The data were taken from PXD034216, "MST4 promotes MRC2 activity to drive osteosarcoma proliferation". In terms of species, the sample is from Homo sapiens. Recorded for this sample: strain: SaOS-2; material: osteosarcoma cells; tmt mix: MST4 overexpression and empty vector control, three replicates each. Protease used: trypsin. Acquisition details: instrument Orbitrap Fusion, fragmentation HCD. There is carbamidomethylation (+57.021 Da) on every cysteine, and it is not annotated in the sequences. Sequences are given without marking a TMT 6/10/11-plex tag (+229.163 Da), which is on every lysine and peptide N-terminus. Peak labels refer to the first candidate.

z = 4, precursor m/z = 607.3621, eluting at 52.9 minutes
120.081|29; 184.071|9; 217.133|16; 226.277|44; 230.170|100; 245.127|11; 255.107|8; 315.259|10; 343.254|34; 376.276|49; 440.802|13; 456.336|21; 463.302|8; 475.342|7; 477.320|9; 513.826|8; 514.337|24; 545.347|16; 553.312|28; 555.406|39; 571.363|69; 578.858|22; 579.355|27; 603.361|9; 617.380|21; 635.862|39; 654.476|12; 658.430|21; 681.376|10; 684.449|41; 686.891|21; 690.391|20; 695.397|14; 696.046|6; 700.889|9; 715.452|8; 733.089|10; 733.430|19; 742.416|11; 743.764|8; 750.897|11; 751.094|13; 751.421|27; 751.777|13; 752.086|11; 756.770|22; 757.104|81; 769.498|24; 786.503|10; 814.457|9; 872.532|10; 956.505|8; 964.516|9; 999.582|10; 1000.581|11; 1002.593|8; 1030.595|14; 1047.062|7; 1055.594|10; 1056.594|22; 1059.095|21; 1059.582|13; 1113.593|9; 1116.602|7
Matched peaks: 376.276 y(1), 440.802 y(3)++, 514.337 y(4)++, 578.858 y(5)++, 686.891 y(7)++, 751.421 y(8)++, 553.312 y(9)+++, 695.397 y(13)+++, 343.254 b(1), 456.336 b(2), 555.406 b(3), 654.476 b(4), 769.498 b(5), 463.302 b(6)++, 635.862 b(9)++, 742.416 y(8)-H2O++, 315.259 a(1), 120.081 immonium F, 230.170 cleaved tag, 579.355 y(5)++ 13C
Match: LLVVDRETDEFFKK
Match probability: 99%
Formula: C104[13C]12H187N22[15N]3O30 | Theoretical neutral mass: 2425.4189 Da | Precursor mass error: +0.1 ppm | Cleavages seen: 11 of 13 | From protein: Na(+)/H(+) exchange regulatory cofactor NHE-RF1 (NHERF1, O14745) | Order taken from the database: T8-D9, F12-K13